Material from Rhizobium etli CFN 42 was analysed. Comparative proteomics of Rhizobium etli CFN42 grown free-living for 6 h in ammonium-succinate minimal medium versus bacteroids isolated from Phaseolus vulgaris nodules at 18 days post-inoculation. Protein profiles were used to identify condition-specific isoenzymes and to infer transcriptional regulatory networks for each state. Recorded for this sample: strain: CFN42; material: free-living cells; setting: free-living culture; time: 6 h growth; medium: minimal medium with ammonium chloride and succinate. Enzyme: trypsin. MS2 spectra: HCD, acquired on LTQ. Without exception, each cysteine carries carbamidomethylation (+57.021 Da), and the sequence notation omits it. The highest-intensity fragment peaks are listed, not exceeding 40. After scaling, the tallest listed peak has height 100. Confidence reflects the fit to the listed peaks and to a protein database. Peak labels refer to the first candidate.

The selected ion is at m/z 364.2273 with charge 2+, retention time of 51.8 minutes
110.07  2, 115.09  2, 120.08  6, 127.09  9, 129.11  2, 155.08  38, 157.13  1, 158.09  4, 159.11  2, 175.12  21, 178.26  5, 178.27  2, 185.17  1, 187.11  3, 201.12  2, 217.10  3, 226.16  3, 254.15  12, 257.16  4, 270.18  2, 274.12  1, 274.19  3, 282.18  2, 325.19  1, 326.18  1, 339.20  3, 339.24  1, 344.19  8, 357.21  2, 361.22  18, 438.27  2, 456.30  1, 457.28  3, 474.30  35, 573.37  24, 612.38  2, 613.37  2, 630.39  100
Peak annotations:
y1 +R	175.12
y2 +V	274.19
y3 +S	361.22
y4 +I	474.30
y5 +V	573.37
y6 +G	630.39
b2 +PG	155.08
b3 +V	254.15
y1-NH3	158.09
y2-NH3	257.16
y3-NH3	344.19
y4-H2O	456.30
y4-NH3	457.28
y6-H2O	612.38
y6-NH3	613.37
a2	127.09
a3	226.16
internal SV-CO	159.11
internal SV	187.11
internal IS	201.12
internal GVI	270.18
internal GVIS	357.21
Ranking:
* PGVISVR	high
Modified residues: none | Elemental formula: C32H58N10O9 | Calculated mass: 726.4388 Da | Mass error: +1.7 ppm | Cleavages seen: 6 of 6 | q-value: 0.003 | Protein's organism: Rhizobium etli | Precursor neutral mass: 726.440 Da | Peptide ends: one end was not made by the enzyme